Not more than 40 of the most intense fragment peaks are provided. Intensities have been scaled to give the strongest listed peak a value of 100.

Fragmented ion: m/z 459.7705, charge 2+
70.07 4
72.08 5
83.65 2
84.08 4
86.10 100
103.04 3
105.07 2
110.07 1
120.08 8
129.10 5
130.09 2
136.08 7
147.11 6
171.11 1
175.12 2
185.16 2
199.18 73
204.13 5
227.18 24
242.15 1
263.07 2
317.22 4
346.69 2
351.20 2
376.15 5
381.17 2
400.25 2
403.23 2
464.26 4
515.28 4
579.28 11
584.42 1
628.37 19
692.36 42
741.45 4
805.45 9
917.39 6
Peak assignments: y1 +K (147.11); y2 +G (204.13); y3 +L (317.22); y4 +M[Oxidation] (464.26); y5 +D (579.28); y6 +L (692.36); y6(2+) (346.69); y7 +L (805.45); y7(2+) (403.23); b2 +LL (227.18); y1-H2O (129.10); y1-NH3 (130.09); y4-CH4SO (400.25); y5-CH4SO (515.28); y6-CH4SO (628.37); y7-CH4SO (741.45); a2 (199.18); int. LG (171.11); int. DM[Oxidation] (263.07); int. LDM[Oxidation] (376.15); imm K-NH3 (84.08); imm L/I (86.10)
Proposed peptide: LLLDM[Oxidation]LGK
Confidence in the match: firm, 99%
PTMs: oxidation on M5
Matched intensity: 88%
Measured neutral mass: 917.526 Da
Stretches of unproven order: none

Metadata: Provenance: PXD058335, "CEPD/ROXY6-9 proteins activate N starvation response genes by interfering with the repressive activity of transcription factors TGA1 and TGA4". Species: Arabidopsis thaliana. Sample details: strain: Col-0; material: root; treatment: biotin 150 µM, 1 h; extract: streptavidin pull-down of biotinylated proteins. Enzymatic digestion was performed using trypsin. The instrument used was Q Exactive HF. Processing: isotope clusters collapsed and converted to charge 1; other peaks left as measured.